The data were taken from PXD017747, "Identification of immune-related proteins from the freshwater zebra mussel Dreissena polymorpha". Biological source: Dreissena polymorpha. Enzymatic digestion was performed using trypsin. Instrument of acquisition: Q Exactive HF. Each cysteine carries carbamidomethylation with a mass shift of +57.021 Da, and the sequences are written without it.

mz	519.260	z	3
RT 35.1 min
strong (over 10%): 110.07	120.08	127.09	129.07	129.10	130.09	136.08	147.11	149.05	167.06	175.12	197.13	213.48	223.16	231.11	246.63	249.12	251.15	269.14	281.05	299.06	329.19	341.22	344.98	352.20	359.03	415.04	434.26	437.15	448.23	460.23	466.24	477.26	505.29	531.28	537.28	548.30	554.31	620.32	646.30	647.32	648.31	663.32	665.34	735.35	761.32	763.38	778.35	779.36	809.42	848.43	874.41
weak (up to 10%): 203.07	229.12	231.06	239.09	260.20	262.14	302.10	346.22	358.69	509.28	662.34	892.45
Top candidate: HLTNAQIDDAMK[Carbamyl]R
Estimated confidence: 90%
Lower-ranked matches: none
Formula: C63H106N22O22S
Matched intensity: 48%
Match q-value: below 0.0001
Precursor neutral mass: 1554.758 Da
Fragment ions: 466.24 b4; 251.15 b2; 110.07 H immonium; 537.28 b5; 665.34 b6; 175.12 y1; 761.32 y6-NH3; 223.16 a2; 548.30 y4; 269.14 b5²⁺; 778.35 y6; 646.30 y5-NH3; 663.32 y5; 477.26 y3; 531.28 y4-NH3; 874.41 y7-NH3; 352.20 b3; 448.23 b4-H2O; 648.31 b6-NH3; 460.23 y3-NH3; 329.19 y2-NH3; 231.06 int DD; 509.28 a5; 346.22 y2; 229.12 int ID; 302.10 int DDA; 203.07 int DD-CO